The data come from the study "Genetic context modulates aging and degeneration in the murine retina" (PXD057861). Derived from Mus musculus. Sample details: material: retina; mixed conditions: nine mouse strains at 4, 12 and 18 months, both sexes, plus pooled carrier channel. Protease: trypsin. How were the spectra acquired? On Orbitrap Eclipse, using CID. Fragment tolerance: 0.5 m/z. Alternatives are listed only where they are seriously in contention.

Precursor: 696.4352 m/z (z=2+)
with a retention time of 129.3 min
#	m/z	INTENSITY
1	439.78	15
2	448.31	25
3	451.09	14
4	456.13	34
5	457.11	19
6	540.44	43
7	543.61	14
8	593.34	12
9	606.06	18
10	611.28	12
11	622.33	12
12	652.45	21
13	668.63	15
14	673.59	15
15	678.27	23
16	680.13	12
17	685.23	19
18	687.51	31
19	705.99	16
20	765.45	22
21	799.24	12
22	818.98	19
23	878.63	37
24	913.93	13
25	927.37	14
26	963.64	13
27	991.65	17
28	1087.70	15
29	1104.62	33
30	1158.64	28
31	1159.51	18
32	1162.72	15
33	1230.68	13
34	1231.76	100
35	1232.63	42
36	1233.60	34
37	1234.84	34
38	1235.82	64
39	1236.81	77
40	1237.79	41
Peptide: [TMTpro]-SEMLLLLLR
Conf.: 90%
Modifications: a TMTpro tag on the N-terminus | Elemental formula: C57[13C]7H115N13[15N]2O16S | Theoretical neutral mass: 1390.8542 Da | Mass error: +1.1 ppm | Intensity explained: 17% | Protein match: Integrator complex subunit 10 (Ints10, Q8K2A7) | Measured neutral mass: 1390.856 Da
Peak assignments: 878.63 = b5, 1104.62 = b7, 687.51 = prec-H2O 2+, 765.45 = b4, 652.45 = b3, 991.65 = b6, 963.64 = a6